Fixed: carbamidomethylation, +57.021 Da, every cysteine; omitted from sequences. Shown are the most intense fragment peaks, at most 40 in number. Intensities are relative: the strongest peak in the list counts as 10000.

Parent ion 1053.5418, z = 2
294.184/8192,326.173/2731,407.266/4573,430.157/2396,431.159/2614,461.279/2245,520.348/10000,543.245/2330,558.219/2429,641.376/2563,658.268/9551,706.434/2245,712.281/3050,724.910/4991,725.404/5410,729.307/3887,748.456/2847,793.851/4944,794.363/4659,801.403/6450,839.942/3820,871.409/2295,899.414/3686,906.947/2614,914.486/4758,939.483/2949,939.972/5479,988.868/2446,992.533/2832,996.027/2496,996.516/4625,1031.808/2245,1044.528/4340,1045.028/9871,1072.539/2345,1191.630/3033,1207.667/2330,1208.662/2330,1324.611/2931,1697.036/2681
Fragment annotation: 294.184 = y2; 407.266 = y3; 520.348 = y4; 748.456 = y6; 992.533 = y8; 1207.667 = y10; 724.910 = y13++; 939.483 = y17++; 996.027 = y18++; 543.245 = b5; 658.268 = b6; 729.307 = b7; 899.414 = b9; 793.851 = b15++; 906.947 = b17++; 712.281 = b7-NH3; 1044.528 = precursor-H2O++; 1045.028 = precursor-NH3++; 430.157 = int AEND; 1208.662 = y10 isotope
Plausible peptides:
  DIAENDAGLSKDELN[+0.9840]LIFK [0.98]
Modifications: deamidation on N15
Chemical formula: C92H148N22O34
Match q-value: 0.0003
Residues whose order the peaks leave open: A3-N5, G8-L9, S10-K11, D12-E13, L14-N15, F18-K19

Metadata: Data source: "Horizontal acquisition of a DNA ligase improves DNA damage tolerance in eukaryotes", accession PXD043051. The origin of the sample is Adineta vaga. Sample details: material: whole animal soluble protein extract. The sample was digested using trypsin. Note that the instrument was timsTOF Pro.